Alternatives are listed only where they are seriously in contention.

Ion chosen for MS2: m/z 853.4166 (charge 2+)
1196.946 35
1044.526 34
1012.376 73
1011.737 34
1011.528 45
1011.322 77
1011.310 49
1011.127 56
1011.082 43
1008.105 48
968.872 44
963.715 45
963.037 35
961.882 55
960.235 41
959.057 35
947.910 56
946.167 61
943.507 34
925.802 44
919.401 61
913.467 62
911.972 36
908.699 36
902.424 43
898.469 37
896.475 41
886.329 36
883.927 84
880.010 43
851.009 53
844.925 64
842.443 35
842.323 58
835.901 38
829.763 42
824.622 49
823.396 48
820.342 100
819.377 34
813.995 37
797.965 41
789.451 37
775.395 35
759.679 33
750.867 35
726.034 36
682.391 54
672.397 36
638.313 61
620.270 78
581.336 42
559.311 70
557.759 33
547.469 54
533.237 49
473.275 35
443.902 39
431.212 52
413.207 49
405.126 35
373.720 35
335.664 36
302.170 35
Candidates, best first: {"STLEKLDVAESEFTH": 0.99}
Bonds covered: 8 of 14 | From protein: Phosphatidylinositol 4-phosphate 5-kinase type-1 alpha (Pip5k1a, P70182) | Protein positions: 532-546 | Organism: Mus musculus | Stretches of unproven order: S1-L3, A9-E10, E12-H15
Identified fragments: 302.17 [b3], 413.21 [b4-H2O], 431.21 [b4], 533.24 [y4], 559.31 [b5], 620.27 [y5], 638.31 [y11++], 672.40 [b6], 750.87 [y13-NH3++], 820.34 [y7], 919.40 [y8]

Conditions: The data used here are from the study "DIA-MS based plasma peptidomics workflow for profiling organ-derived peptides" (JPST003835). Source organism: Mus musculus. Experimental condition: material: kidney; extract: endogenous peptide extract. Protease treatment was omitted before the peptides were measured. The instrument used was timsTOF HT.